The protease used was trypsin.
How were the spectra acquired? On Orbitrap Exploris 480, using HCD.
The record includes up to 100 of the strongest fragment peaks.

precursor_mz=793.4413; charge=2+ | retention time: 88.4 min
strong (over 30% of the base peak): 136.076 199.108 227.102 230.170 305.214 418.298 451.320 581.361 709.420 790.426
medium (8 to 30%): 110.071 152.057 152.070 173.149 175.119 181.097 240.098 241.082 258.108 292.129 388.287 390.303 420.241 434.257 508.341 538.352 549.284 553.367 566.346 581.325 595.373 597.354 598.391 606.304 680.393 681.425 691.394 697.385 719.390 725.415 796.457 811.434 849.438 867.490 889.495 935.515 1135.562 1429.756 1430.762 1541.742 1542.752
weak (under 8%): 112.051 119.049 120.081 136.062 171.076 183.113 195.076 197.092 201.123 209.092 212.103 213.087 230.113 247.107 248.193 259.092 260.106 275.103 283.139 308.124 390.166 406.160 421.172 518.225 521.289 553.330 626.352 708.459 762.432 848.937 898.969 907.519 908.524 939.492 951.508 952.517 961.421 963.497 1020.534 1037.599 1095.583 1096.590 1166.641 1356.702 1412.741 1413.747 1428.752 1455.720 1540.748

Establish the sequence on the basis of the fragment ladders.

Precursor m/z = 793.4413, charge = 2+, neutral mass = 1584.868 Da.

For the y series, read from the C-terminus and start from water plus a proton (19.018):
y1 451.320: +432.302 = K(+304.21)
y2 566.346: +115.026 = D
y3 697.385: +131.039 = M
y4 796.457: +99.072 = V
y5 867.490: +71.033 = A
y7 1037.599: +170.109 = maybe A + V, or G + L/I; order not shown
y8 1166.641: +129.042 = E
Gap from the last y ion to MH+: 419.23 = D with the terminal +304.21

The b series is read from the N-terminus and starts from a proton (1.007):
b1 420.241: +419.234 = D with the terminal +304.21
b2 549.284: +129.043 = E
b3 606.304: +57.020 = G
b4 719.390: +113.086 = L/I
b5 790.426: +71.036 = A
b6 889.495: +99.069 = V
b7 1020.534: +131.039 = M
b8 1135.562: +115.028 = D
Interval from the last b ion to the full peptide (MH+ less H2O): 432.30 = K(+304.21)

Peptide matched to the spectrum: (tmtpro)-DEGLAVMDK(tmtpro), computed mass 1584.868 Da. Telling L from I takes more than these masses.

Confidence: confident, 99%
Annotated peaks: 305.21 (intact tag) | 420.24 (b1) | 451.32 (y1) | 521.29 (a2) | 549.28 (b2) | 566.35 (y2) | 606.30 (b3) | 691.39 (a4) | 697.39 (y3) | 719.39 (b4) | 762.43 (a5) | 790.43 (b5) | 796.46 (y4) | 867.49 (y5) | 889.50 (b6) | 1020.53 (b7) | 1037.60 (y7) | 1135.56 (b8) | 1166.64 (y8)